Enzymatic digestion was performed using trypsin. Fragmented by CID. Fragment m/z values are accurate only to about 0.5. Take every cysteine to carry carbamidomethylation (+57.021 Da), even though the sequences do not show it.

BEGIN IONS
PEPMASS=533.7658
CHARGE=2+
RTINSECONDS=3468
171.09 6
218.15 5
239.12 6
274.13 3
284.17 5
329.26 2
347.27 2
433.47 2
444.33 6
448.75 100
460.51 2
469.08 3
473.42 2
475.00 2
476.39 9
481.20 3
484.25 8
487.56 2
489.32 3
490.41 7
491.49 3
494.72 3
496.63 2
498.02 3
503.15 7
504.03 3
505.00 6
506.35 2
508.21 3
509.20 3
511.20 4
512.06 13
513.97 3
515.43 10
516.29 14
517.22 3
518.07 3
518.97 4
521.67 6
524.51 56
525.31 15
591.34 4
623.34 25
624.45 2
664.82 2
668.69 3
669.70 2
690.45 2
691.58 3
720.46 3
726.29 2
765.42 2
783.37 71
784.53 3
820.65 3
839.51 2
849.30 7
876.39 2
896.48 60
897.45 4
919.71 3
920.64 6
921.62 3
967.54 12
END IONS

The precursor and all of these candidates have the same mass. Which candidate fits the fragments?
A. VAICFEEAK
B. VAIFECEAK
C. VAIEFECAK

The answer is A. Totals of matched b and y ions: 16 for A, 12 for B and 10 for C.

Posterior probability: 99%
Labelled peaks: 448.75 -> y(7)++, 783.37 -> y(6), 896.48 -> y(7), 524.51 -> precursor-H2O++, 623.34 -> y(5), 967.54 -> y(8), 476.39 -> y(4), 849.30 -> b(7), 444.33 -> b(4), 171.09 -> b(2), 218.15 -> y(2), 284.17 -> b(3), 897.45 -> y(7) 13C, 591.34 -> b(5), 720.46 -> b(6), 784.53 -> y(6) 13C, 329.26 -> y(3)-H2O, 347.27 -> y(3), 624.45 -> y(5) 13C, 765.42 -> y(6)-H2O